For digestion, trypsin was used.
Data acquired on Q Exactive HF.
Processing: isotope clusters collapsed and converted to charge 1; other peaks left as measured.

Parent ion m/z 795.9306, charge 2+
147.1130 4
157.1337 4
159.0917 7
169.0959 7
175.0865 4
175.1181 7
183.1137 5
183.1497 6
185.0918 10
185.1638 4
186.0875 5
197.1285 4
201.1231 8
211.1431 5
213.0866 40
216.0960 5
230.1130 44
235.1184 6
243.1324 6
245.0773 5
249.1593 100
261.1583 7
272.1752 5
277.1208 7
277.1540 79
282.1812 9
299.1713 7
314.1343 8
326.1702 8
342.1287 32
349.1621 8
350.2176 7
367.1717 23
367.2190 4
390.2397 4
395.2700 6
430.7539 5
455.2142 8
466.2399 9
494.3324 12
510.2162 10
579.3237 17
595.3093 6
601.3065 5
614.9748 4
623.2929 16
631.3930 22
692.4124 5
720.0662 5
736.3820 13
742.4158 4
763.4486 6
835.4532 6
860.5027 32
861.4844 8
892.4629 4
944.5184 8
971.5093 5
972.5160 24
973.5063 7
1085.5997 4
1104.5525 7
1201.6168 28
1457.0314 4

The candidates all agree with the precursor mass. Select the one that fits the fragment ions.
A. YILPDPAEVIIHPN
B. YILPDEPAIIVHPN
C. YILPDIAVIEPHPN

Option B.

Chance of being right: 99%
Peak assignments: internal-PA 169.10, internal-LP-CO 183.15, internal-LP 211.14, y2-NH3 213.09, y2 230.11, internal-HP 235.12, internal-DE 245.08, a2 249.16, b2 277.15, internal-PAI 282.18, internal-LPD 326.17, internal-PDE 342.13, y3-H2O 349.16, internal-IVH 350.22, y3 367.17, b3 390.24, y8^2+ 430.75, internal-LPDE 455.21, y4 466.24, internal-PAIIV 494.33, internal-PDEPA 510.22, y5 579.32, y11^2+ 601.31, internal-PAIIVH 631.39, y6 692.41, y7 763.45, y8 860.50, y9-NH3 972.52, y10 1104.55, y11 1201.62